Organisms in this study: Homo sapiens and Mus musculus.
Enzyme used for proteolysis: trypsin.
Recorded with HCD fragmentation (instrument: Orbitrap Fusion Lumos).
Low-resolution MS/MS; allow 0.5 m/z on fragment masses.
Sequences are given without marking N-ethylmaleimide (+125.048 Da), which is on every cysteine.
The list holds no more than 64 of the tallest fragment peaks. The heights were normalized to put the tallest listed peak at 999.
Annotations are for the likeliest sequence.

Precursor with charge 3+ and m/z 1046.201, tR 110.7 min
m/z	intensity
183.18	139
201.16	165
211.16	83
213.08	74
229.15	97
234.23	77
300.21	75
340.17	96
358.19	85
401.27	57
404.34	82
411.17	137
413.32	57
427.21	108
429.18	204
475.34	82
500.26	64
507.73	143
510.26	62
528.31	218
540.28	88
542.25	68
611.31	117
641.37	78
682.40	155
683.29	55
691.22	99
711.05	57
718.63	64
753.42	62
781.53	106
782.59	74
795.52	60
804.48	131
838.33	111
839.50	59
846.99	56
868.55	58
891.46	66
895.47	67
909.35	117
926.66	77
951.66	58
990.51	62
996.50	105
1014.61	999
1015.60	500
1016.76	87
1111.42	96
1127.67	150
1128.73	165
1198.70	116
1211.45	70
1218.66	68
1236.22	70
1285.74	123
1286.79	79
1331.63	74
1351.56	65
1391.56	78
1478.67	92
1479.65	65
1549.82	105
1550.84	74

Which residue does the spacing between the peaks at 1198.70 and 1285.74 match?
The gap is 87.04, which matches serine (S), residue mass 87.03.

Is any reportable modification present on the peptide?
No, none to report.

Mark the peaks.
234.23: y2
404.34: y4
475.34: y5
804.48: y8
1014.61: y10
507.73: y10++
1127.67: y11
1198.70: y12
1285.74: y13
229.15: b2
358.19: b3
429.18: b4
528.31: b5
641.37: b6
427.21: b8++
990.51: b9
1218.66: b10
1331.63: b11
1478.67: b12
1549.82: b13
926.66: b16++
211.16: b2-H2O
340.17: b3-H2O
411.17: b4-H2O
510.26: b5-H2O
201.16: a2
401.27: a4
500.26: a5
996.50: b18-H2O++ or y10-H2O
1015.60: y10 iso1
1286.79: y13 iso1
1479.65: b12 iso1
1550.84: b13 iso1

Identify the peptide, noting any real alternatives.
EVEAVIPDHCIFASNTSALPISEIAAVSK
Reliability: confident, 99%

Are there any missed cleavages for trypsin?
Missed sites: 0.

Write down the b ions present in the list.
b2, b3, b4, b5, b6, b8, b9, b10, b11, b12, b13 and b16.